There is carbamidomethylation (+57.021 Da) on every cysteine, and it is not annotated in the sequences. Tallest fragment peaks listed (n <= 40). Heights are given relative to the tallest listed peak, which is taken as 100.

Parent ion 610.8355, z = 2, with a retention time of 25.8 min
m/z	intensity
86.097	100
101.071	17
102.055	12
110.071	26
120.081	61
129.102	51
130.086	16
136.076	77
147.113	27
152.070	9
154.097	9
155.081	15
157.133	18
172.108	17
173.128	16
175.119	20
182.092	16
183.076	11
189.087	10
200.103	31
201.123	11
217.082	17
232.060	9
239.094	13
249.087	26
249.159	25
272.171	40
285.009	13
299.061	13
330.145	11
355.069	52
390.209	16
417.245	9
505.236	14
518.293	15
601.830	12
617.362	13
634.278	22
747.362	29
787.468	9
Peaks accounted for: 86.097 is imm(L/I), 101.071 is a1, 120.081 is imm(F), 129.102 is y1-18, 130.086 is y1-17, 147.113 is y1, 172.108 is a2, 182.092 is b2-18, 183.076 is b2-17, 200.103 is b2, 330.145 is b3-17, 417.245 is y4, 518.293 is y5, 601.830 is prec-18^2, 617.362 is y6, 787.468 is y8
ID: QAFSGIVTGNVK, 99%
Elemental formula: C54H89N15O17; Calculated monoisotopic mass: 1219.6561 Da; Mass error: +0.3 ppm; Matched intensity: 45%; Bond coverage: 6 of 11; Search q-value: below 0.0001; Protein match: Pyrimidine/purine nucleotide 5'-monophosphate nucleosidase (VSAL_I0695, B6EGG4); Organism: Aliivibrio salmonicida; Observed mass: 1219.656 Da; Stretches of unproven order: Q1-A2, F3-S4, G5-I6, G9-V11

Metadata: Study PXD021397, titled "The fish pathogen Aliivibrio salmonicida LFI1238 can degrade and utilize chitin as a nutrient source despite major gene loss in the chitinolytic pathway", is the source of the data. Source organism: Aliivibrio salmonicida LFI1238. Protease: trypsin. Spectra from Q Exactive, fragmentation method HCD.